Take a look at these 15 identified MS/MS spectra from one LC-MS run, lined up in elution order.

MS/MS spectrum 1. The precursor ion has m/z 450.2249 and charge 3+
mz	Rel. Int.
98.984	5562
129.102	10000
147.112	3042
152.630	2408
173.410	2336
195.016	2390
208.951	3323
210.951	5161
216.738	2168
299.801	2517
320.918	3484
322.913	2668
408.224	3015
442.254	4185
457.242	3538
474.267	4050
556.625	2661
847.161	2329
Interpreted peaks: 147.112 is y(1) | 408.224 is y(3) | 457.242 is b(4) | 129.102 is y(1)-H2O
Proposed peptide: KNDVQNNQFNK
Reliability: 90%
Precursor mass error: -0.2 ppm
Measured neutral mass: 1347.653 Da

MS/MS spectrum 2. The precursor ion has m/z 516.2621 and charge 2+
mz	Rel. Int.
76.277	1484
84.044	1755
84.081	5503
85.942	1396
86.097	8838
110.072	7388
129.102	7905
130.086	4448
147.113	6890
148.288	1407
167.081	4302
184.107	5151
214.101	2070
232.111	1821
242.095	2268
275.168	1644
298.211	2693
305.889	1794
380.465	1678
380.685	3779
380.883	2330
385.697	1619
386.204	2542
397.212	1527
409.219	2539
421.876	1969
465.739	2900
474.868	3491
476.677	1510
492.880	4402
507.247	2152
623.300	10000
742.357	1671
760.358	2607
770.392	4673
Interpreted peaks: 147.113 is y(1) | 397.212 is y(3) | 623.300 is y(5) | 760.358 is y(6) | 380.685 is y(6)(2+) | 465.739 is y(8)(2+) | 409.219 is b(4) | 129.102 is y(1)-H2O | 130.086 is y(1)-NH3 | 742.357 is y(6)-H2O | 507.247 is prec-H2O(2+) | 84.044 is immonium E-H2O | 84.081 is immonium K-NH3 | 86.097 is immonium L/I | 110.072 is immonium H
Proposed peptide: TGIHPESYK
Reliability: 99%
Precursor mass error: +1.2 ppm
Measured neutral mass: 1030.510 Da

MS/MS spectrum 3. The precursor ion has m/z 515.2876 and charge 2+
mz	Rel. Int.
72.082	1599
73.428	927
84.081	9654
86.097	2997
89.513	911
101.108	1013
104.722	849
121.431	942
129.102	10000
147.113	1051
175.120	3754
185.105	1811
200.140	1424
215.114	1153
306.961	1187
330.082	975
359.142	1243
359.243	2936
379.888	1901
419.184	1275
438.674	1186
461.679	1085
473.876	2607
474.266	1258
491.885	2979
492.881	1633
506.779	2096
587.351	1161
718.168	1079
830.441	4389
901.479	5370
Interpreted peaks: 175.120 is y(1) | 359.243 is y(3) | 474.266 is y(4) | 587.351 is y(5) | 830.441 is y(7) | 901.479 is y(8) | 200.140 is b(2) | 101.108 is a(1) | 506.779 is prec-NH3(2+) | 84.081 is immonium K-NH3 | 86.097 is immonium L/I
Proposed peptide: KANEIDAIR
Reliability: 99%
Precursor mass error: -0.8 ppm
Measured neutral mass: 1028.561 Da

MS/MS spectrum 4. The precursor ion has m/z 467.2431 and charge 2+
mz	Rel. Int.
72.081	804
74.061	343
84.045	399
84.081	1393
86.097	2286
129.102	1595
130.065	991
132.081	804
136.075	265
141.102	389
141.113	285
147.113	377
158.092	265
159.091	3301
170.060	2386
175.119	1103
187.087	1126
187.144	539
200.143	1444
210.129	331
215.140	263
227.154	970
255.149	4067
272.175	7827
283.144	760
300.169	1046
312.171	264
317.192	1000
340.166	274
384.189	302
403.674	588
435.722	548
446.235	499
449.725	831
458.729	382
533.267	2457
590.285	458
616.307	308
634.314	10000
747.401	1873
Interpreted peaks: 175.119 is y(1) | 317.192 is y(3) | 446.235 is y(4) | 533.267 is y(5) | 634.314 is y(6) | 747.401 is y(7) | 300.169 is b(2) | 158.092 is y(1)-NH3 | 616.307 is y(6)-H2O | 272.175 is a(2) | 458.729 is prec-NH3(2+) | 187.144 is internal-IT-CO | 215.140 is internal-IT | 74.061 is immonium T | 84.045 is immonium E-H2O | 86.097 is immonium L/I | 159.091 is immonium W
Proposed peptide: WITSEAAR
Reliability: 99%
Precursor mass error: +0.1 ppm
Measured neutral mass: 932.472 Da

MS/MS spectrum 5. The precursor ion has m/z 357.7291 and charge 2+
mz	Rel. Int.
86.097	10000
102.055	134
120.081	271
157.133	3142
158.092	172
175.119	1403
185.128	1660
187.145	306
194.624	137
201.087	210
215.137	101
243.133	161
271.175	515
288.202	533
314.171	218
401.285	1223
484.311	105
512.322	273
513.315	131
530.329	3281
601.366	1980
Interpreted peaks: 601.366 is y(6) | 215.137 is b(2) | 187.145 is a(2) | 86.097 is immonium L/I
Proposed peptide: LTPAGKK
Reliability: 85%
Precursor mass error: +0.1 ppm
Measured neutral mass: 713.444 Da

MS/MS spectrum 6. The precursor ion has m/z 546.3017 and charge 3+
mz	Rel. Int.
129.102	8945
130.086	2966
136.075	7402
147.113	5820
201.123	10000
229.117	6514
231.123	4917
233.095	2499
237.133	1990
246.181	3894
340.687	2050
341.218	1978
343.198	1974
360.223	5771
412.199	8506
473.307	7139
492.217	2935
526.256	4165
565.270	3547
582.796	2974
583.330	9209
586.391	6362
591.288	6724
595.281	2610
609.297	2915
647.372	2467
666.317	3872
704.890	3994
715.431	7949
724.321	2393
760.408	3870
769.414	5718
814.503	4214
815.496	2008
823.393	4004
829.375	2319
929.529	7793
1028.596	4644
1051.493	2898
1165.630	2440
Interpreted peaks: 147.113 is y(1) | 246.181 is y(2) | 360.223 is y(3) | 473.307 is y(4) | 586.391 is y(5) | 715.431 is y(6) | 814.503 is y(7) | 929.529 is y(8) | 1028.596 is y(9) | 583.330 is y(10)(2+) | 647.372 is y(11)(2+) | 704.890 is y(12)(2+) | 769.414 is y(13)(2+) | 229.117 is b(2) | 609.297 is b(5) | 823.393 is b(7) | 412.199 is b(7)(2+) | 1051.493 is b(9) | 526.256 is b(9)(2+) | 582.796 is b(10)(2+) | 129.102 is y(1)-H2O | 130.086 is y(1)-NH3 | 343.198 is y(3)-NH3 | 760.408 is y(13)-H2O(2+) | 591.288 is b(5)-H2O | 201.123 is a(2) | 237.133 is internal-HV | 341.218 is internal-IIN
Proposed peptide: VEDKHVDVEIINVK
Reliability: 99%
Precursor mass error: +0.1 ppm
Measured neutral mass: 1635.883 Da

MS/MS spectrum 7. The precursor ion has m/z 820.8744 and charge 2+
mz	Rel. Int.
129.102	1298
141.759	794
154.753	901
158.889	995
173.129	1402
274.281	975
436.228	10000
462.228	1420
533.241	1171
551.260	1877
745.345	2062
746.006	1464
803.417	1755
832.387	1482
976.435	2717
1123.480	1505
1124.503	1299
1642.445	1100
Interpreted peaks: 462.228 is y(4) | 745.345 is y(7) | 832.387 is y(8) | 976.435 is y(10) | 1123.480 is y(11) | 173.129 is a(2)
Proposed peptide: SLSETFGSSPADGTER
Reliability: 90%
Precursor mass error: +1.0 ppm
Measured neutral mass: 1639.734 Da

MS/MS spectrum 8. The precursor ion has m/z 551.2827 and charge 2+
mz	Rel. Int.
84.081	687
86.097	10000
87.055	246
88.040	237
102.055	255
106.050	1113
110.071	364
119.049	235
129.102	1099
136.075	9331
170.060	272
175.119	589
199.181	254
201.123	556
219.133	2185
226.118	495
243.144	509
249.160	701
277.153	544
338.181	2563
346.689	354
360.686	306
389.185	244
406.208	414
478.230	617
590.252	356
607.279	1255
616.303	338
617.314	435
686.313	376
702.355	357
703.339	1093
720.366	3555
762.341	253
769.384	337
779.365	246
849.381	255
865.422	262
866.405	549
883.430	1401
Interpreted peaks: 106.050 is y(1) | 219.133 is y(2) | 243.144 is b(2) | 406.208 is b(3) | 607.279 is b(5) | 720.366 is b(6) | 360.686 is b(6)(2+) | 883.430 is b(7) | 88.040 is y(1)-H2O | 201.123 is y(2)-H2O | 226.118 is b(2)-NH3 | 389.185 is b(3)-NH3 | 590.252 is b(5)-NH3 | 702.355 is b(6)-H2O | 703.339 is b(6)-NH3 | 865.422 is b(7)-H2O | 866.405 is b(7)-NH3 | 87.055 is a(1) | 249.160 is internal-LY-CO | 277.153 is internal-LY | 478.230 is internal-YSNL | 84.081 is immonium K-NH3 | 86.097 is immonium L/I | 136.075 is immonium Y
Proposed peptide: NKYSNLYLS
Reliability: 99%
Precursor mass error: +0.6 ppm
Measured neutral mass: 1100.551 Da

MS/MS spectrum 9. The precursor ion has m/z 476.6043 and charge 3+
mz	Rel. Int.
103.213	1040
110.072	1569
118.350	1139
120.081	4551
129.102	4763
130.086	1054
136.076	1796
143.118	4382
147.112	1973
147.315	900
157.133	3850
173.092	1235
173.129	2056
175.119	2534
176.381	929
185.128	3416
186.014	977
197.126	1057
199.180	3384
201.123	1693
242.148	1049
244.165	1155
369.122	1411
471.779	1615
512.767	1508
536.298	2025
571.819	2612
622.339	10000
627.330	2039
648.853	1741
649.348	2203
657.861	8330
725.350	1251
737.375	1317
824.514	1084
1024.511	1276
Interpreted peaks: 175.119 is y(1) | 471.779 is y(8)(2+) | 536.298 is y(9)(2+) | 571.819 is y(10)(2+) | 622.339 is y(11)(2+) | 657.861 is y(12)(2+) | 185.128 is b(2) | 648.853 is y(12)-H2O(2+) | 649.348 is y(12)-NH3(2+) | 157.133 is a(2) | 173.092 is internal-AT
Proposed peptide: IATAELANIAERR
Reliability: 99%
Precursor mass error: +1.3 ppm
Measured neutral mass: 1426.791 Da

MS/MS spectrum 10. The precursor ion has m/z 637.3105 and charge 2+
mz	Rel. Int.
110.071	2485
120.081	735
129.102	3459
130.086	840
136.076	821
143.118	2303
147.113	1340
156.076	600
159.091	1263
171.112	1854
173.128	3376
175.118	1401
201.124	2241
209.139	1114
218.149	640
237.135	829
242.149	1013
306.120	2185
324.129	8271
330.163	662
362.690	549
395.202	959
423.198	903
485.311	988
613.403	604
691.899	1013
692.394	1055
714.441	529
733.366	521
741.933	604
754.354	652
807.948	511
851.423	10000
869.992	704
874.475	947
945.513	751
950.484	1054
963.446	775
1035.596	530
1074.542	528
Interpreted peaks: 175.118 is y(1) | 851.423 is y(6) | 950.484 is y(7) | 324.129 is b(3) | 423.198 is b(4) | 306.120 is b(3)-H2O | 395.202 is a(4) | 209.139 is internal-HV-CO | 237.135 is internal-HV | 110.071 is immonium H | 136.076 is immonium Y | 159.091 is immonium W
Proposed peptide: ADHVPVWYMR
Reliability: 90%
Precursor mass error: -0.7 ppm
Measured neutral mass: 1272.606 Da

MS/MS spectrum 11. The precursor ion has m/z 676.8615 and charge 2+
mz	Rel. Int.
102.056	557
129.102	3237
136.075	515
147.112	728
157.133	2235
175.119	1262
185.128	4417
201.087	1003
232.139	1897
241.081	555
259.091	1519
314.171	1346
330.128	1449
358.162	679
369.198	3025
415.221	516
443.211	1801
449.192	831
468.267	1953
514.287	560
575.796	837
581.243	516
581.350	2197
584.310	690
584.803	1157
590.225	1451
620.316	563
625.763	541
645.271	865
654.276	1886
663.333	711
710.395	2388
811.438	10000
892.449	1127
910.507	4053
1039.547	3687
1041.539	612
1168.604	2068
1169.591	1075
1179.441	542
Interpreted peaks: 175.119 is y(1) | 232.139 is y(2) | 369.198 is y(3) | 468.267 is y(4) | 581.350 is y(5) | 710.395 is y(6) | 811.438 is y(7) | 910.507 is y(8) | 1039.547 is y(9) | 1168.604 is y(10) | 584.803 is y(10)(2+) | 620.316 is y(11)(2+) | 185.128 is b(2) | 314.171 is b(3) | 443.211 is b(4) | 575.796 is y(10)-H2O(2+) | 157.133 is a(2) | 201.087 is internal-AE | 241.081 is internal-EE-H2O | 259.091 is internal-EE | 330.128 is internal-AEE | 358.162 is internal-EEV | 102.056 is immonium E
Proposed peptide: LAEEVTELVHGR
Reliability: 99%
Precursor mass error: -0.8 ppm
Measured neutral mass: 1351.708 Da

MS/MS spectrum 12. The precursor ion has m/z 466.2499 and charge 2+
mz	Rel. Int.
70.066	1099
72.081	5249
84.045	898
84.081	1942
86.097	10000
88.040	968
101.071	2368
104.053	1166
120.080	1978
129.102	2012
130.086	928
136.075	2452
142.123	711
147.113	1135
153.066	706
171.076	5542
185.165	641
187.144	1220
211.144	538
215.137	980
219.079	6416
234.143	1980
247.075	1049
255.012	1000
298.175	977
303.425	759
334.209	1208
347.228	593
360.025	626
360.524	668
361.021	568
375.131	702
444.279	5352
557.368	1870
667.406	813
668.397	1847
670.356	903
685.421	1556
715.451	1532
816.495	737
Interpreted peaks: 147.113 is y(1) | 234.143 is y(2) | 347.228 is y(3) | 444.279 is y(4) | 557.368 is y(5) | 685.421 is y(6) | 247.075 is b(2) | 375.131 is b(3) | 129.102 is y(1)-H2O | 130.086 is y(1)-NH3 | 667.406 is y(6)-H2O | 668.397 is y(6)-NH3 | 334.209 is y(6)-H2O(2+) | 88.040 is a(1) | 219.079 is a(2) | 211.144 is internal-LP | 298.175 is internal-PLS | 70.066 is immonium P | 84.045 is immonium Q-NH3 | 84.081 is immonium K-NH3 | 86.097 is immonium L/I | 101.071 is immonium Q | 104.053 is immonium M
Proposed peptide: DMQLPLSK
Reliability: 99%
Precursor mass error: +0.9 ppm
Measured neutral mass: 930.485 Da

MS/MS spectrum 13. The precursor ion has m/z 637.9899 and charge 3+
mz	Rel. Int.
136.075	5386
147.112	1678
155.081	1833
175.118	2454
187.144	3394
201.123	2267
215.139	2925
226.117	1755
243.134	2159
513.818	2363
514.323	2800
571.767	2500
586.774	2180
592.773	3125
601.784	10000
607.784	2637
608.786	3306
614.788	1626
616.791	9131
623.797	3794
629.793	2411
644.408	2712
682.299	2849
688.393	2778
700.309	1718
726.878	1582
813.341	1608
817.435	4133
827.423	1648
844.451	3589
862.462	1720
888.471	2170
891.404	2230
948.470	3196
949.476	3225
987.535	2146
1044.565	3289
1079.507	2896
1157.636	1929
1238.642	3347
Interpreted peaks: 147.112 is y(1) | 644.408 is y(5) | 888.471 is y(7) | 987.535 is y(8) | 1044.565 is y(9) | 1157.636 is y(10) | 827.423 is y(14)(2+)
Proposed peptide: SGNTTFM(+15.99)IGVEDIRVEK
Reliability: 90%
Precursor mass error: +3.7 ppm
Measured neutral mass: 1910.948 Da

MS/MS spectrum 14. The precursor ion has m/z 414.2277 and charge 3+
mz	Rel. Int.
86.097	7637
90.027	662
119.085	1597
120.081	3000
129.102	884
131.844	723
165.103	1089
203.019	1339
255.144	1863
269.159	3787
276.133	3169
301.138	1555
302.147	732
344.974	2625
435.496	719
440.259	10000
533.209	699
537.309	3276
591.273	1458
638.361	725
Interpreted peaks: 440.259 is y(4) | 537.309 is y(5) | 269.159 is y(5)(2+) | 276.133 is b(2) | 591.273 is b(5) | 255.144 is y(2)-NH3 | 86.097 is immonium L/I | 120.081 is immonium F
Proposed peptide: FQLSDIPPAPR
Reliability: 90%
Precursor mass error: +0.1 ppm
Measured neutral mass: 1239.661 Da

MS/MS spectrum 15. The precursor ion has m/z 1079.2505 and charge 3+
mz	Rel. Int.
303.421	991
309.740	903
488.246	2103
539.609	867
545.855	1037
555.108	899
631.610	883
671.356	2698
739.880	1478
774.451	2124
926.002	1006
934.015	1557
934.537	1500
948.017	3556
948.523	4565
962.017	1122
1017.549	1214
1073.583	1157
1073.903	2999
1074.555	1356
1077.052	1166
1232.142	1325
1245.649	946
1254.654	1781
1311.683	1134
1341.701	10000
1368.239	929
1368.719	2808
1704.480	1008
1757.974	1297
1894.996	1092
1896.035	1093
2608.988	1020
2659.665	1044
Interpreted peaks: 774.451 is y(8) | 1074.555 is y(11) | 1341.701 is y(14) | 671.356 is y(14)(2+) | 739.880 is y(15)(2+) | 962.017 is y(19)(2+) | 1077.052 is y(21)(2+) | 1254.654 is y(24)(2+) | 1017.549 is y(29)(3+) | 1757.974 is b(16) | 948.017 is b(17)(2+) | 1368.239 is b(26)(2+) | 1245.649 is y(24)-H2O(2+) | 1073.583 is prec-NH3(3+) | 948.523 is b(17)(2+) iso1
Proposed peptide: GKTTLNINIKTEPFSLHPGLANDSVSGGVIR
Reliability: 90%
Precursor mass error: -2.0 ppm
Measured neutral mass: 3234.730 Da

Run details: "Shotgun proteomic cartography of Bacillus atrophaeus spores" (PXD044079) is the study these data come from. The sample was taken from Bacillus atrophaeus ATCC 9372. Experimental condition: strain: ATCC 9372; material: spores; extract: SDS-PAGE single band, trypsin digest. Enzyme: trypsin. The instrument was Q Exactive HF.